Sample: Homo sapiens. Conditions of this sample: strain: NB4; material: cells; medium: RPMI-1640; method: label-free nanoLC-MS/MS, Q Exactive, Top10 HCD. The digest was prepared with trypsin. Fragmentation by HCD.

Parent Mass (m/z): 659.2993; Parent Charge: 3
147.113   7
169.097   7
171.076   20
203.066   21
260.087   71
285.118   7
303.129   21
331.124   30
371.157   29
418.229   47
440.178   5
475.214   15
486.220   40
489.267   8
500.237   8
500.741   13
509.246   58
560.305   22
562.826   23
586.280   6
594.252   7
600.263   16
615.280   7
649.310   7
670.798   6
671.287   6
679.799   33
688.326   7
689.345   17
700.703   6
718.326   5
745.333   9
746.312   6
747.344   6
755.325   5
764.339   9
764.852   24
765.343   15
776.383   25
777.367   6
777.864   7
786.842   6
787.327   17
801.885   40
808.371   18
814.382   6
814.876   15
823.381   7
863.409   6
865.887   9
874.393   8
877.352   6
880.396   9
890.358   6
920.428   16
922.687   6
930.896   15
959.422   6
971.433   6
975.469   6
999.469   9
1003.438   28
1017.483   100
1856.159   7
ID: SDGAPASDSK[Carbamyl]PGSSEAAPSSK, 80%; alternatively [Carbamyl]-SDGAPASDSKPGSSEAAPSSK, 20%
Protein: Brain acid soluble protein 1 (BASP1, P80723) | Location: 164-184 | Measured neutral mass: 1974.876 Da
Ion assignments for the first candidate: 147.113: y1+ +K | 418.229: y4+ +PSS | 489.267: y5+ +A | 560.305: y6+ +A | 689.345: y7+ +E | 776.383: y8+ +S | 863.409: y9+ +S | 920.428: y10+ +G | 1017.483: y11+ +P | 509.246: y11++ | 823.381: y17++ | 203.066: b2+ +SD | 260.087: b3+ +G | 331.124: b4+ +A | 999.469: y11-H2O+ | 500.237: y11-H2O++ | 586.280: y12-NH3++ | 814.382: y17-H2O++ | 814.876: y17-NH3++ | 303.129: a4+ | 169.097: AP internal | 371.157: PASD internal